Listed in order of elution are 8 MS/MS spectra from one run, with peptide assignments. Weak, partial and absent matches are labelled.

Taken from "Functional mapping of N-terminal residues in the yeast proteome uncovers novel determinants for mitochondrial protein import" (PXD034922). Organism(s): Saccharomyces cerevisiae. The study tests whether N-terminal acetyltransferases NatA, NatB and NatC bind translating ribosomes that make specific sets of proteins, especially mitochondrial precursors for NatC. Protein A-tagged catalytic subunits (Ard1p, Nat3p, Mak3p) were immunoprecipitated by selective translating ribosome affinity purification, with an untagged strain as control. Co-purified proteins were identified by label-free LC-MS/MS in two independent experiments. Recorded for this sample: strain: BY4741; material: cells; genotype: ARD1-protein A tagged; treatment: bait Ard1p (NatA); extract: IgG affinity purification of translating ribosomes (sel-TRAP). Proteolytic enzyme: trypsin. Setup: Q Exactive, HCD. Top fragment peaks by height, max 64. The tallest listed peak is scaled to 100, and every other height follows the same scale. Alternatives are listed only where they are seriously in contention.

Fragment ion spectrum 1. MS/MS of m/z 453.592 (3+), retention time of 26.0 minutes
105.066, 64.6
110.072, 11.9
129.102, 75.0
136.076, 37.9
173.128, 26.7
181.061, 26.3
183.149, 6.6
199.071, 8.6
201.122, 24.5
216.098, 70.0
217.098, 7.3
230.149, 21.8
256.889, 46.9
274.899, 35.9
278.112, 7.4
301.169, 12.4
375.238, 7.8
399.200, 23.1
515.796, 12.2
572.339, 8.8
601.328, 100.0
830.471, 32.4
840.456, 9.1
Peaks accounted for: y3 +LSR (375.238), y5 +PE (601.328), y5++ (301.169), y7 +TK (830.471), y9++ +SI (515.796), y10++ +L (572.339), b2 +SQ (216.098), b2-NH3 (199.071)
Suggested sequence: SQLSITKPELSR (confidence 0.90)
Molecular formula: C58H103N17O20
Cleavages seen: 5 of 11
Organism: Saccharomyces cerevisiae
Specificity: one end was not made by the enzyme
Order taken from the database: S1-Q2, S4-I5, T6-K7, P8-E9, L10-R12

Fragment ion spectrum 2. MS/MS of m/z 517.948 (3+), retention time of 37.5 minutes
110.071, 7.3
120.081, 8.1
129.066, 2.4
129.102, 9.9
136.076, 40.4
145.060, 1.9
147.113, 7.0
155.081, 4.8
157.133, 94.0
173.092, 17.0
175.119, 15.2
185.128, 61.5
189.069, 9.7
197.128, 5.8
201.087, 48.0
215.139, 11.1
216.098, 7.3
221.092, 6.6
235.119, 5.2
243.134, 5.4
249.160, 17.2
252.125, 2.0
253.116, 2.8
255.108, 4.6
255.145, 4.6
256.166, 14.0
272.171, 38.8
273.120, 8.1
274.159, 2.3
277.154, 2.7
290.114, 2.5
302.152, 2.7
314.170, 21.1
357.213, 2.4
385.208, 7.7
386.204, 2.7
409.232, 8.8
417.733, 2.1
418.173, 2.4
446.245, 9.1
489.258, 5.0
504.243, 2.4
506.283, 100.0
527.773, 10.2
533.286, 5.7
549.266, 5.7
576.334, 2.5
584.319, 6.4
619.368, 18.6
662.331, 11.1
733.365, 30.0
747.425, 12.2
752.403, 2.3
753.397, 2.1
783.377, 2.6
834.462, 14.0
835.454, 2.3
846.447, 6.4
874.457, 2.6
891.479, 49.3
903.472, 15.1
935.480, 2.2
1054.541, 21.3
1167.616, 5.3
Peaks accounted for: y1 +R (175.119), y2 +P (272.171), y3 +H (409.232), y4 +P (506.283), y5 +L (619.368), y6 +Q (747.425), y7 +S (834.462), y7++ (417.733), y8 +G (891.479), y8++ (446.245), y9 +Y (1054.541), y9++ (527.773), y10 +L (1167.616), y10++ (584.319), b2 +AL (185.128), b3 +A (256.166), b4 +E (385.208), y2-NH3 (255.145), y4-NH3 (489.258), y8-NH3 (874.457), a2 (157.133), a4 (357.213), int(GS) (145.060), int(AE-CO) (173.092), int(AE) (201.087), int(EL-CO) (215.139), int(SQ) (216.098), int(YG) (221.092), int(PH) (235.119), int(EL) (243.134), int(LY-CO) (249.160), int(GSQ-H2O) (255.108), int(GSQ) (273.120), int(LY) (277.154), int(LAE) (314.170), int(GSQL) (386.204), immonium H (110.071), immonium Y (136.076)
Suggested sequence: ALAELYGSQLPHPR (confidence 0.99)
Molecular formula: C70H110N20O20
Cleavages seen: 12 of 13
Organism: Saccharomyces cerevisiae
Order taken from the database: A1-L2

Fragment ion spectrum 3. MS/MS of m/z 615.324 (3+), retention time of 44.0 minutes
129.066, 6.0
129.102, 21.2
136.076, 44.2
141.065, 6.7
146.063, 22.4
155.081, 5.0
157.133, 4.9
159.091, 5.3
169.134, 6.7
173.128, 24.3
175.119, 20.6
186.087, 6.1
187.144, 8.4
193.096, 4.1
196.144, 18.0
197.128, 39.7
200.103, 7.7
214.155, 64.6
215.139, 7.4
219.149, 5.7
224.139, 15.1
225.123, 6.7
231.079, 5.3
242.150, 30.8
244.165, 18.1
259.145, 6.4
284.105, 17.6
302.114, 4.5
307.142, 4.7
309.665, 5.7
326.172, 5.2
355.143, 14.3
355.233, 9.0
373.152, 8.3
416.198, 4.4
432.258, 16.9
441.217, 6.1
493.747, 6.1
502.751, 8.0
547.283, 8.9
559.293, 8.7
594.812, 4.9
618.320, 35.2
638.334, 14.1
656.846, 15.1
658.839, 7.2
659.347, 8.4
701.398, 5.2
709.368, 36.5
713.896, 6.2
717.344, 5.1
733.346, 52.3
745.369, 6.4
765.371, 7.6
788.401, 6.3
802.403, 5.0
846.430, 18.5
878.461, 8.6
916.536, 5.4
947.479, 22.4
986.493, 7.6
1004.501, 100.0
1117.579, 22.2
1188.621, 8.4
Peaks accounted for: no ion series assigned
Suggested sequence: no reliable match

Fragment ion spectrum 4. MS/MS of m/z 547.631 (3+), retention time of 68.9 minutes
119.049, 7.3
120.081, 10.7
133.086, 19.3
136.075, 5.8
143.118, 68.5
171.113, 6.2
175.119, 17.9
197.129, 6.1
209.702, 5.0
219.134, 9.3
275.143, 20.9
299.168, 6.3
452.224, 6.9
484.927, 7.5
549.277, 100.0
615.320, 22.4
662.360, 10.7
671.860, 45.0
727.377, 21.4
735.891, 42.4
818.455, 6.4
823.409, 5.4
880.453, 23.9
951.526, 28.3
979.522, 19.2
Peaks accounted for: y1 +R (175.119), y3 +NY (452.224), y4 +P (549.277), y4++ (275.143), y5 +L (662.360), y7 +GV (818.455), y10++ +E(na)FL (615.320), y11++ +I (671.860), y12++ +Q (735.891), b2 +GI (171.113), b3 +Q (299.168), b8 (880.453), b9 +V (979.522), y12-NH3++ (727.377), a2 (143.118), a9 (951.526), immonium F (120.081), immonium Y (136.075)
Suggested sequence: GIQIEFLGVLPNYR + a sodium ion in place of a proton (+21.982 Da) (site open) (confidence 0.90)
Organism: Saccharomyces cerevisiae

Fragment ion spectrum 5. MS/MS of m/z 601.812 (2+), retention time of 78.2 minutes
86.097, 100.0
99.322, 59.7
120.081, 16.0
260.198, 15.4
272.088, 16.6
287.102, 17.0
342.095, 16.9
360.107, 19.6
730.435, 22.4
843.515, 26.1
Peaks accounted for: y2 +LK (260.198), y6 (730.435), y7 +L (843.515), b3 +EDD (360.107), b3-H2O (342.095), immonium L/I (86.097)
Suggested sequence: EDDLVEEILK (confidence 0.85)
Molecular formula: C52H87N11O21
Cleavages seen: 3 of 9
Organism: Saccharomyces cerevisiae
Specificity: one end was not made by the enzyme
Order taken from the database: E1-D3, V5-I8, L9-K10

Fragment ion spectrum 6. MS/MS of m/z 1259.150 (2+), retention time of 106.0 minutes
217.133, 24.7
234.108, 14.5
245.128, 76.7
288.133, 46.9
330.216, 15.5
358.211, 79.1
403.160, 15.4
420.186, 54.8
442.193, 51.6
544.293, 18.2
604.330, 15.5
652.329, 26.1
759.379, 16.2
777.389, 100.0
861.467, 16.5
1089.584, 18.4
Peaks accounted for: y2 +TN (234.108), y3 +W (420.186), y6 +PFI (777.389), b5 (604.330), b8 +LSG (861.467), b10 +LD (1089.584), y3-NH3 (403.160), y6-H2O (759.379), int(PF-CO) (217.133), int(PF) (245.128), int(WT) (288.133), int(IPF) (358.211), int(DPTQ) (442.193), int(PFIW) (544.293), int(PTQDPI) (652.329)
Suggested sequence: IVLDYLSGLDPTQDPIPFIWTN (confidence 0.90)
Molecular formula: C119H177N25O35
Cleavages seen: 6 of 21
Organism: Saccharomyces cerevisiae
Specificity: one end was not made by the enzyme
Order taken from the database: I1-Y5, L6-G8, L9-D10, P11-I16, P17-I19, T21-N22

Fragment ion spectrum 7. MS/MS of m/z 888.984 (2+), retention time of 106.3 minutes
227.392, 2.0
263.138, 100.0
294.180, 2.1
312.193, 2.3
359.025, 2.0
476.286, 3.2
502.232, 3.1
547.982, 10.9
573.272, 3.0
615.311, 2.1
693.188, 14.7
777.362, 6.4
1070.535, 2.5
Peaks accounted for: y2 +PF (263.138), b5 (502.232), b6 +L (615.311), b11-H2O (1070.535), int(PTL-H2O) (294.180), int(PTL) (312.193)
Suggested sequence: LGAEMLAGFPTLLSLPF (confidence 0.60)

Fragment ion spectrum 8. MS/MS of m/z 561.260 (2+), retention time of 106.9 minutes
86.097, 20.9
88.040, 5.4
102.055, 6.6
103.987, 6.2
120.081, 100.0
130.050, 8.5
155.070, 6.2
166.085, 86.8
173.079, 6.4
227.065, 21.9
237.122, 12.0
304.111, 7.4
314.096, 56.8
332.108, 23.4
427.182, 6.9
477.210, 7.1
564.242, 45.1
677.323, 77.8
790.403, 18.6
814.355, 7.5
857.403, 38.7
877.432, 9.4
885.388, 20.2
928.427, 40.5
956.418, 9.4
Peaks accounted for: y1 +F (166.085), y2 +A (237.122), b7 (814.355), b8 +A (885.388), b9 +A (956.418), a1 (102.055), a9 (928.427), immonium D (88.040), immonium F (120.081)
Suggested sequence: EKQESPDAAF (confidence 0.65)